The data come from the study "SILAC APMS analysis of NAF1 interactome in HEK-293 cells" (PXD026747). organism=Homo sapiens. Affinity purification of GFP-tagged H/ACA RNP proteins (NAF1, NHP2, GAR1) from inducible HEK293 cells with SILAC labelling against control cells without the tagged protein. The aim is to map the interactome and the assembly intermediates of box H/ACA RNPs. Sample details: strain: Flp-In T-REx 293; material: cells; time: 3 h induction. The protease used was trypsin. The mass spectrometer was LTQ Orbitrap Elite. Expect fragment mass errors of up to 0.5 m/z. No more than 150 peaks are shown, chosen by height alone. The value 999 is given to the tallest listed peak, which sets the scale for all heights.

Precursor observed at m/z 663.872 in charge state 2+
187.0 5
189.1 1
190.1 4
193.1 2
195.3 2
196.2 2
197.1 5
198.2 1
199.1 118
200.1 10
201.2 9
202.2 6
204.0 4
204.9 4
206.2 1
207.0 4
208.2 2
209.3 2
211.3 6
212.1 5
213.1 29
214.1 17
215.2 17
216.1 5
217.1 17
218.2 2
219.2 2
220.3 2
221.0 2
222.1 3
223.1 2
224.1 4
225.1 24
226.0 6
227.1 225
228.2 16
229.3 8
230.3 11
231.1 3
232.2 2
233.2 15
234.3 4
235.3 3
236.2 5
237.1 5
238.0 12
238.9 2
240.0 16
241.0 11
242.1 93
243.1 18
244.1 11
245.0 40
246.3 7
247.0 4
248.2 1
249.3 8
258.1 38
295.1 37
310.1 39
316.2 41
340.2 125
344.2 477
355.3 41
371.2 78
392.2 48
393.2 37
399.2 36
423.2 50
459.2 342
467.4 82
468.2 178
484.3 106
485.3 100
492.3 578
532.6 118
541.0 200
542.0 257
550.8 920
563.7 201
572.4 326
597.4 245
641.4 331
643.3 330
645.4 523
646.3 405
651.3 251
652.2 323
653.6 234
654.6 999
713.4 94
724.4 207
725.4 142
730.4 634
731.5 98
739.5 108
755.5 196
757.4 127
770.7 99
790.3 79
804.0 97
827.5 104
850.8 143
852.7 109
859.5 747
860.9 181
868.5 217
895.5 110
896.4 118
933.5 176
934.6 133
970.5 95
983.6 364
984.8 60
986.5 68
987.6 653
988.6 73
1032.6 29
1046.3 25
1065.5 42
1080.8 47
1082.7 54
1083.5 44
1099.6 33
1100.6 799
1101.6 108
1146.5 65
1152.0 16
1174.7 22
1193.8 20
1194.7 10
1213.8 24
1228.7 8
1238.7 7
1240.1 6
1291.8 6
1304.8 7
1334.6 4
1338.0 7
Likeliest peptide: IIIQESALDYR(+6), 0.99
Modified residues: a heavy SILAC label on R11 | Elemental formula: C53[13C]6H97N15O19 | Theoretical neutral mass: 1325.7286 Da | Bond coverage: 10 of 10 | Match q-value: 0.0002 | Source protein: Golgi apparatus protein 1 (GLG1, Q92896) | Residues: 990-1000 | Organism: Homo sapiens | Neutral mass: 1325.729 Da | Stretches of unproven order: none
Fragment matches:
199.1 a2
340.2 b3
344.2 y2
459.2 y3
468.2 b4
542.0 y9-H2O(2+)
550.8 y9(2+)
572.4 y4
597.4 b5
643.3 y5
654.6 precursor-H2O(2+)
713.4 y6-NH3
730.4 y6
731.5 y6 isotope
755.5 b7
859.5 y7
868.5 b8
970.5 y8-NH3
983.6 b9
987.6 y8
988.6 y8 isotope
1082.7 y9-H2O
1100.6 y9
1101.6 y9 isotope
1146.5 b10
1213.8 y10